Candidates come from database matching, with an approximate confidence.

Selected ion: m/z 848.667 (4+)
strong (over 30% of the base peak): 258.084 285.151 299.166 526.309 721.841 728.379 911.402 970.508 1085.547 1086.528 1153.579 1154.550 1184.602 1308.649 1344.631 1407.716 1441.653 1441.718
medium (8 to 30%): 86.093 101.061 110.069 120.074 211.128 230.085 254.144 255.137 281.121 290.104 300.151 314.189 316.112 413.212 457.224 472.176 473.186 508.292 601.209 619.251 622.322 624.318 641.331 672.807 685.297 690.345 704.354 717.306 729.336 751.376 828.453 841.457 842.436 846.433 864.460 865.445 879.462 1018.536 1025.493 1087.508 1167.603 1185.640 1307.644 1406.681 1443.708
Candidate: TGMLEELHLEPGVVQGLFPC[+57.0215]VDELSDIHTR, highly likely, 90%
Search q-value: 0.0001
Protein: Rho guanine nucleotide exchange factor 2 (ARHGEF2, Q92974)
Protein positions: 263-292
Residues whose order the peaks leave open: T1-E10, P11-G12, V14-F18, I27-R30
Ions assigned:
526.309,y4+
641.331,y5+
728.379,y6+
841.457,y7+
970.508,y8+
1085.547,y9+
1184.602,y10+
1344.631,y11+
672.807,y11++
1441.653,y12+
1153.579,b10+
1307.644,b12+
1406.681,b13+
508.292,y4-H2O+
624.318,y5-NH3+
110.069,immonium H

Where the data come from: Sample origin: Homo sapiens. Sample conditions: strain: 201B7 induced pluripotent stem cell line (passage 32); material: cell lysate tryptic digest. For digestion, trypsin was used. The instrument in this experiment was TripleTOF 5600.